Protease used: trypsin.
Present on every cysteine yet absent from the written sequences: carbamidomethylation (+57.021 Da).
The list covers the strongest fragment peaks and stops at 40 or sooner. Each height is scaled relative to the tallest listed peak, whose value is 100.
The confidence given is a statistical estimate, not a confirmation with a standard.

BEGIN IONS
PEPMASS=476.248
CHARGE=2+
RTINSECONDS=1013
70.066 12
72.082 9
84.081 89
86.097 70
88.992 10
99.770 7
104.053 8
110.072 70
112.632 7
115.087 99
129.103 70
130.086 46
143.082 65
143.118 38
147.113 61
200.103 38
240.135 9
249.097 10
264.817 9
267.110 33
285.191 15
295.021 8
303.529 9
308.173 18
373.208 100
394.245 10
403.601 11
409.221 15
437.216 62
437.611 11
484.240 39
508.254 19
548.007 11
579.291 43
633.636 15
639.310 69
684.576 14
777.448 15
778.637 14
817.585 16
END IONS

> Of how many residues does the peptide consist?
9 residues long.

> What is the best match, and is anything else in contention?
AAGIHEPEK, confident

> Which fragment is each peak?
147.113: y1 +K, 373.208: y3 +PE, 639.310: y5 +HE, 143.082: b2 +AA, 200.103: b3 +G, 579.291: b6 +IHE, 129.103: y1-H2O, 130.086: y1-NH3, 484.240: y4-H2O, 115.087: a2, 249.097: internal-HE-H2O, 267.110: internal-HE, 308.173: internal-GIH, 437.216: internal-GIHE, 70.066: P immonium, 84.081: K-NH3 immonium, 86.097: L/I immonium, 110.072: H immonium

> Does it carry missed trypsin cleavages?
No missed cleavages.